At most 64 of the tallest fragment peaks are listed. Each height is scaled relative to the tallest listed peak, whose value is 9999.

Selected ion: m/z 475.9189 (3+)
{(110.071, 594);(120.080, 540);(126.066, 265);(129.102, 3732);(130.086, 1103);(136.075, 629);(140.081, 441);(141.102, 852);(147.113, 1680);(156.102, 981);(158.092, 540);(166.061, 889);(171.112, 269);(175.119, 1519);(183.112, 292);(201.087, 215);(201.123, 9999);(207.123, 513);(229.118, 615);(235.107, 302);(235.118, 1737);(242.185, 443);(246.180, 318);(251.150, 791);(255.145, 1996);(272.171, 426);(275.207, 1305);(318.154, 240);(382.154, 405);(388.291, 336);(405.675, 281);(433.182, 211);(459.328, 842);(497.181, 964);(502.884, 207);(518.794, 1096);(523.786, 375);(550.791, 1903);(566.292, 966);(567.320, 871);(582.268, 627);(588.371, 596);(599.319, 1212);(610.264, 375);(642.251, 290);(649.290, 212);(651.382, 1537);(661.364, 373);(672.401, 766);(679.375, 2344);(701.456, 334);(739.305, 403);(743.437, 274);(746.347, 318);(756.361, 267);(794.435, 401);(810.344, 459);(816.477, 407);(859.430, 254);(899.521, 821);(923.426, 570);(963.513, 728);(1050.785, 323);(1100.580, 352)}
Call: DIPHM[Oxidation]DIEALKK
Chance of being right: 0.99
Species: Homo sapiens
Neutral mass: 1424.735 Da
Residues whose order the peaks leave open: D1-I2
Annotation:
y1	147.113
y2	275.207
y3	388.291
y4	459.328
y5	588.371
y6	701.456
y7	816.477
y8	963.513
y9	1100.580
y9^2	550.791
y10^2	599.319
b2	229.118
b5	610.264
y1-18	129.102
y1-17	130.086
y8-64	899.521
y9-64^2	518.794
y10-64^2	567.320
a2	201.123
a5	582.268
EA internal	201.087
PH-28 internal	207.123
PH internal	235.118
LK internal	242.185
PHM[Oxidation] internal	382.154
PHM[Oxidation]D internal	497.181
PHM[Oxidation]DIE internal	739.305
imm H	110.071

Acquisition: The sample analysed here came from Homo sapiens. The sample: clinical group: histologically normal; time: adult; material: testis; extract: SDS-PAGE gel protein fractionation; method: gel fractionation, LTQ Orbitrap Elite; fraction: 19. The peptide ions were fragmented by HCD.